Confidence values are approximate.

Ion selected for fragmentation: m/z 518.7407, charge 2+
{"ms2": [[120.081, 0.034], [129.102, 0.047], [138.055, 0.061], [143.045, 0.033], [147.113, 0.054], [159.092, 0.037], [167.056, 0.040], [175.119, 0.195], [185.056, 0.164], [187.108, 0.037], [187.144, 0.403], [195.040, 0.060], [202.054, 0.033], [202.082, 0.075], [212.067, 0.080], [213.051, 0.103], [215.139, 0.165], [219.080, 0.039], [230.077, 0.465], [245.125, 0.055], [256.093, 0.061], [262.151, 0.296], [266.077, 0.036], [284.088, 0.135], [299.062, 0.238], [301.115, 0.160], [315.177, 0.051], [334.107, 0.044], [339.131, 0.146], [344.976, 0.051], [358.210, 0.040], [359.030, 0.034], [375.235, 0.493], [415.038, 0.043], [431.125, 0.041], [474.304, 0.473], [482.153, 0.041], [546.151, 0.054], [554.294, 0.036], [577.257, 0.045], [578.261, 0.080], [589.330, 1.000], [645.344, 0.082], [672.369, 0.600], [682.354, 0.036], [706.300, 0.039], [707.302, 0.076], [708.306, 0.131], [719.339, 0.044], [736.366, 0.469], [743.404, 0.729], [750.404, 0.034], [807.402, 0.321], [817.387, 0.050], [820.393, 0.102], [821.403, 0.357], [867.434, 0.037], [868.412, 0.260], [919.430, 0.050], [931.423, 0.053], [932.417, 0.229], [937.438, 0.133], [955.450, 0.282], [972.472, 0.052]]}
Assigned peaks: 175.119 [y1+] | 262.151 [y2+] | 375.235 [y3+] | 474.304 [y4+] | 589.330 [y5+] | 736.366 [y6+] | 807.402 [y7+] | 230.077 [b2+] | 301.115 [b3+] | 245.125 [y2-NH3+] | 358.210 [y3-NH3+] | 672.369 [y6-CH4SO+] | 719.339 [y6-NH3+] | 743.404 [y7-CH4SO+] | 212.067 [b2-H2O+] | 213.051 [b2-NH3+] | 284.088 [b3-NH3+] | 431.125 [b4-NH3+] | 546.151 [b5-NH3+] | 202.082 [a2+] | 219.080 [int AM(ox)] | 334.107 [int AM(ox)D]
Candidate peptides: {"DNAM(ox)DVLSR": "99%"}
Modified residues: oxidation on M4; Chemical formula: C40H69N13O17S; Monoisotopic mass: 1035.4655 Da; Precursor error: +1.3 ppm; Intensity explained: 59%; Bond coverage: 7 of 8; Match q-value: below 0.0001; Protein: Uncharacterized protein (g.25404, A0A1B6H4I1); Location: 66-74; Precursor neutral mass: 1035.467 Da; Order not fixed by the main ion series: D1-N2

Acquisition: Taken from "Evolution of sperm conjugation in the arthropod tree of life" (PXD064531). Experimental condition: organism: Cuerna striata; material: spermatostyles (pooled from several males); extract: SDS-PAGE gel slice, in-gel tryptic digest; fraction: gel slice 4. Digestion was done with trypsin. Recorded on Orbitrap Fusion Lumos.